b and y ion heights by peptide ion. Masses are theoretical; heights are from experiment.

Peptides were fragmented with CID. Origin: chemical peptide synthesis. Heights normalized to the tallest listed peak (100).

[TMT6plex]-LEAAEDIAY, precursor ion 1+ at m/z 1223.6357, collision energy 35
472.297[9] "b2"
543.334[8] "b3"
614.371[9] "b4"
743.414[15] "b5"
858.441[100] "b6"
971.525[64] "b7"
1042.562[67] "b8"

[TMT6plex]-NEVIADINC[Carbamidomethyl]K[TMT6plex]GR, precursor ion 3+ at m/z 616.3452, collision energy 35
344.213[1] "b1"
375.218[1] "y4²⁺"
432.240[1] "y5²⁺"
473.256[6] "b2"
488.782[100] "y6²⁺"
546.295[2] "y7²⁺"
572.324[8] "b3"
581.814[2] "y8²⁺"
589.398[2] "y3"
638.356[3] "y9²⁺"
685.408[4] "b4"
687.890[8] "y10²⁺"
752.411[3] "y11²⁺"
756.445[3] "b5"
808.448[2] "b10²⁺"
836.958[7] "b11²⁺"
871.472[36] "b6"

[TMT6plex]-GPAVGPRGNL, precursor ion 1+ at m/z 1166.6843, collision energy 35
384.244[3] "b2"
455.282[46] "b3"
554.350[100] "b4"
556.320[12] "y5"
611.371[41] "b5"
613.342[20] "y6"
708.424[3] "b6"
712.410[14] "y7"
783.447[5] "y8"
864.525[70] "b7"
880.500[29] "y9"
921.547[17] "b8"
1035.590[62] "b9"

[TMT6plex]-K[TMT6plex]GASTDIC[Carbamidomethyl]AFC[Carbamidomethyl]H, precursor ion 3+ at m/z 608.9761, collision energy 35
316.107[10] "y2"
358.247[2] "b3²⁺"
452.287[2] "b5²⁺"
461.681[3] "y7²⁺"
463.176[4] "y3"
509.800[58] "b6²⁺"
534.213[5] "y4"
555.721[1] "y9²⁺"
566.342[16] "b7²⁺"
587.428[7] "b1"
591.239[1] "y10²⁺"
646.358[40] "b8²⁺"
681.876[100] "b9²⁺"
694.244[3] "y5"
755.410[81] "b10²⁺"
807.328[7] "y6"
835.426[87] "b11²⁺"
1018.593[2] "b6"
1131.677[2] "b7"

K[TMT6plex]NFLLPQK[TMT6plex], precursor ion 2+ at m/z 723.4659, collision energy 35
376.276[18] "y1"
414.281[1] "y5²⁺"
423.276[1] "b5²⁺"
472.308[7] "b2"
487.815[1] "y6²⁺"
504.334[2] "y2"
544.837[2] "y7²⁺"
601.387[100] "y3"
619.377[7] "b3"
732.461[14] "b4"
827.555[6] "y5"
845.545[78] "b5"
942.597[2] "b6"
974.624[6] "y6"
1070.656[7] "b7"
1088.667[5] "y7"

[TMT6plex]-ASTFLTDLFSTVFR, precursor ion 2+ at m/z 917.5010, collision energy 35
301.207[9] "b1"
322.187[2] "y2"
388.239[7] "b2"
421.256[2] "y3"
489.287[10] "b3"
492.761[2] "y8²⁺"
522.303[5] "y4"
599.827[1] "y10²⁺"
609.336[5] "y5"
636.355[16] "b4"
673.361[4] "y11²⁺"
723.885[1] "y12²⁺"
749.440[23] "b5"
756.404[8] "y6"
767.401[4] "y13²⁺"
850.487[13] "b6"
869.488[100] "y7"
965.514[74] "b7"
984.515[11] "y8"
1078.598[14] "b8"
1085.563[20] "y9"
1198.647[14] "y10"
1225.667[5] "b9"
1312.699[1] "b10"
1345.715[10] "y11"
1413.746[2] "b11"
1446.763[5] "y12"
1512.815[4] "b12"
1533.795[16] "y13"
1659.883[4] "b13"

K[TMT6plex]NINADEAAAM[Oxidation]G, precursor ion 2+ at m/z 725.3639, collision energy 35
223.075[7] "y2"
294.112[11] "y3"
365.149[6] "y4"
436.186[5] "y5"
472.308[3] "b2"
507.775[1] "b7²⁺"
543.293[4] "b8²⁺"
565.229[4] "y6"
578.812[14] "b9²⁺"
585.392[4] "b3"
614.330[27] "b10²⁺"
680.256[9] "y7"
687.848[100] "b11²⁺"
699.435[4] "b4"
751.293[2] "y8"
770.472[5] "b5"
865.336[2] "y9"
885.499[6] "b6"
1014.542[12] "b7"
1085.579[20] "b8"
1156.616[28] "b9"
1227.653[25] "b10"

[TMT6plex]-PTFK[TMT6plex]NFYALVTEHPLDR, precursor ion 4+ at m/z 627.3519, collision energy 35
250.645[2] "y4²⁺"
290.146[1] "y2"
319.174[12] "y5²⁺"
383.696[2] "y6²⁺"
384.212[2] "y10³⁺"
403.230[3] "y3"
428.271[2] "b2"
434.220[10] "y7²⁺"
438.566[1] "y11³⁺"
466.802[5] "b4²⁺"
483.754[10] "y8²⁺"
487.589[2] "y12³⁺"
500.283[71] "y4"
523.824[17] "b5²⁺"
525.604[2] "y13³⁺"
540.296[5] "y9²⁺"
575.339[8] "b3"
597.358[20] "b6²⁺"
637.342[25] "y5"
657.346[1] "y11²⁺"
669.708[29] "b13³⁺"
678.889[24] "b7²⁺"
693.712[3] "y15³⁺"
702.059[5] "b14³⁺"
714.408[66] "b8²⁺"
727.395[2] "y16³⁺"
730.880[1] "y12²⁺"
739.754[7] "b15³⁺"
766.384[11] "y6"
770.950[100] "b9²⁺"
778.096[41] "b16³⁺"
787.902[2] "y13²⁺"
820.484[34] "b10²⁺"
867.432[29] "y7"
871.008[10] "b11²⁺"
935.529[37] "b12²⁺"
966.500[7] "y8"
1004.059[3] "b13²⁺"
1079.584[2] "y9"
1150.621[2] "y10"

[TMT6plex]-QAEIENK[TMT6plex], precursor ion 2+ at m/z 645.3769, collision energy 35
358.229[58] "b1"
366.726[1] "y4²⁺"
376.276[29] "y1"
429.266[31] "b2"
466.766[1] "y6²⁺"
490.319[49] "y2"
558.308[87] "b3"
619.361[35] "y3"
671.393[27] "b4"
732.445[59] "y4"
800.435[52] "b5"
861.488[34] "y5"
914.478[18] "b6"
932.525[100] "y6"

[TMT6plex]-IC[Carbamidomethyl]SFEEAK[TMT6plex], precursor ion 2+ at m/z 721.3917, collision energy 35
343.254[48] "b1"
376.276[37] "y1"
447.313[90] "y2"
503.285[34] "b2"
576.355[61] "y3"
590.317[29] "b3"
705.398[37] "y4"
737.385[18] "b4"
852.466[35] "y5"
866.428[58] "b5"
939.498[49] "y6"
995.471[80] "b6"
1066.508[35] "b7"
1099.529[100] "y7"

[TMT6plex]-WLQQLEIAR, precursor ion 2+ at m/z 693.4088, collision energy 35
246.156[3] "y2"
359.240[36] "y3"
416.250[55] "b1"
488.283[10] "y4"
529.334[43] "b2"
601.367[14] "y5"
657.392[36] "b3"
729.425[20] "y6"
785.451[47] "b4"
857.484[52] "y7"
898.535[29] "b5"
970.568[90] "y8"
1027.577[100] "b6"
1140.661[29] "b7"
1211.699[39] "b8"

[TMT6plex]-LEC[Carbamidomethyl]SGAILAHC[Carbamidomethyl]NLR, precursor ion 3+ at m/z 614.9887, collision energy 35
175.119[3] "y1"
281.642[1] "y4²⁺"
288.203[4] "y2"
343.254[8] "b1"
350.171[37] "y5²⁺"
385.690[22] "y6²⁺"
402.246[10] "y3"
442.232[26] "y7²⁺"
472.297[15] "b2"
498.774[20] "y8²⁺"
534.293[7] "y9²⁺"
562.277[70] "y4"
606.319[17] "y11²⁺"
632.328[7] "b3"
641.345[27] "b10²⁺"
686.335[9] "y12²⁺"
699.336[99] "y5"
719.360[6] "b4"
721.360[22] "b11²⁺"
750.856[6] "y13²⁺"
770.373[99] "y6"
776.381[29] "b5"
778.382[18] "b12²⁺"
834.924[42] "b13²⁺"
847.418[100] "b6"
883.457[51] "y7"
960.502[59] "b7"
996.541[9] "y8"
1067.578[1] "y9"
1073.586[17] "b8"
1124.599[1] "y10"
1144.623[14] "b9"

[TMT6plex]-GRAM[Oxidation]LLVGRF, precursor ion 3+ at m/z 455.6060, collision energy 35
166.086[12] "y1"
222.150[25] "b2²⁺"
331.186[25] "b4²⁺"
379.209[100] "y3"
387.728[38] "b5²⁺"
444.270[25] "b6²⁺"
478.277[75] "y4"
493.805[38] "b7²⁺"
522.315[25] "b8²⁺"
591.361[88] "y5"
600.366[12] "b9²⁺"
704.445[25] "y6"